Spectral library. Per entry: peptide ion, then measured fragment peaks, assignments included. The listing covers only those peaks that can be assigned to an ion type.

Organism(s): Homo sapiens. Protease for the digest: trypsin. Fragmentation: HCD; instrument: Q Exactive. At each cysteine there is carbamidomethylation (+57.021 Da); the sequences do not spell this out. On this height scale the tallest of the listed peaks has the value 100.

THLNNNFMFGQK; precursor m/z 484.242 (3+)
101.072 <8> [imm Q] | 104.054 <9> [imm M] | 110.073 <15> [imm H] | 120.082 <100> [imm F] | 129.104 <25> [y1-H2O] | 130.088 <12> [y1-NH3] | 147.115 <22> [y1] | 239.116 <10> [b2]
258.151 <7> [y2-NH3] | 332.197 <17> [y3] | 352.206 <11> [b3] | 466.244 <10> [b4] | 479.266 <29> [y4] | 580.291 <7> [b5] | 610.309 <17> [y5] | 677.306 <5> [b6-NH3]
694.337 <14> [b6]
Certainty: almost certain, 99%